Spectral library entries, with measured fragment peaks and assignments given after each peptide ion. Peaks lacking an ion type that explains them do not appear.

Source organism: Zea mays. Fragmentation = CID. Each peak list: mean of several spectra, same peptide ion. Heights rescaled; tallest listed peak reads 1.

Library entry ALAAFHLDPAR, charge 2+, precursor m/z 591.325
256.16, 0.177 "b3"
326.18, 0.084 "y3-NH3"
327.20, 0.160 "b4"
343.20, 1.000 "y3"
354.69, 0.204 "y6^2"
428.22, 0.165 "y7^2"
458.23, 0.258 "y4"
463.74, 0.173 "y8^2"
499.26, 0.347 "y9^2"
555.80, 0.183 "y10^2"
571.31, 0.629 "y5"
582.31, 0.079 "prec-H2O^2"
583.32, 0.140 "a6"
611.32, 0.207 "b6"
691.34, 0.103 "y6-NH3"
708.37, 1.000 "y6"
724.40, 0.100 "b7"
839.43, 0.576 "b8"
855.44, 0.679 "y7"
926.47, 0.419 "y8"
997.51, 0.575 "y9"
Assignment confidence: 99%

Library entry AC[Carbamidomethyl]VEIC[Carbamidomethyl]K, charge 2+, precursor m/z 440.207
229.11, 0.170 "internal VE"
232.07, 0.151 "b2"
274.11, 0.081 "internal IC[Carbamidomethyl]"
307.14, 0.193 "y2"
342.20, 0.084 "internal VEI"
389.15, 0.048 "internal C[Carbamidomethyl]VE"
404.68, 0.159 "y6^2"
420.22, 0.434 "y3"
460.17, 0.053 "b4"
549.26, 0.827 "y4"
630.31, 0.050 "y5-H2O"
648.33, 1.000 "y5"
808.36, 0.104 "y6"
Assignment confidence: 99%

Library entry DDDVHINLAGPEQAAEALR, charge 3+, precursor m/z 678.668
488.28, 0.275 "y4"
492.75, 0.586 "y9^2"
521.26, 0.387 "y10^2"
559.31, 0.790 "y5"
582.21, 0.235 "b5"
630.35, 1.000 "y6"
695.29, 0.279 "b6"
702.82, 0.167 "b13^2"
738.33, 0.188 "b14^2"
741.38, 0.126 "y7-NH3"
758.40, 0.715 "y7"
809.33, 0.315 "b7"
887.45, 0.292 "y8"
922.42, 0.549 "b8"
984.50, 0.182 "y9"
993.45, 0.662 "b9"
1041.52, 0.360 "y10"
1050.47, 0.689 "b10"
Assignment confidence: 99%

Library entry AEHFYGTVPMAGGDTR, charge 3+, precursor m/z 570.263
276.16, 0.138 "y2"
300.14, 0.040 "internal PMA"
338.14, 0.116 "b3"
394.67, 0.075 "b7-H2O^2"
402.68, 0.305 "y8^2"
431.18, 0.032 "y4-NH3"
457.21, 0.050 "a4"
485.20, 0.101 "b4"
487.21, 0.036 "y5-H2O"
501.73, 0.111 "b9^2"
505.23, 0.462 "y5"
529.20, 0.071 "internal PMAGGD"
559.23, 0.039 "y6-NH3"
576.26, 0.878 "y6"
620.28, 0.041 "a5"
648.27, 0.161 "b5"
705.29, 0.150 "b6"
707.31, 0.725 "y7"
778.33, 0.059 "a7"
788.33, 0.590 "b7-H2O"
804.36, 1.000 "y8"
806.34, 0.668 "b7"
877.41, 0.133 "a8"
887.39, 0.454 "b8-H2O"
905.40, 0.403 "b8"
Assignment confidence: 99%

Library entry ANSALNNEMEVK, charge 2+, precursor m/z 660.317
245.12, 0.054 "a3"
246.18, 0.082 "y2"
273.12, 0.093 "b3"
326.14, 0.053 "b4-H2O"
344.16, 0.145 "b4"
375.22, 0.094 "y3"
457.23, 0.113 "b5"
506.26, 0.169 "y4"
558.76, 0.062 "y10-H2O^2"
635.30, 0.103 "y5"
651.29, 0.135 "prec-H2O^2"
732.32, 0.082 "y6-NH3"
749.34, 0.268 "y6"
814.35, 0.094 "b8"
863.38, 1.000 "y7"
976.46, 0.421 "y8"
1047.51, 0.101 "y9"
1074.44, 0.080 "b10"
1134.53, 0.230 "y10"
1155.51, 0.057 "b11-H2O"
Assignment confidence: 99%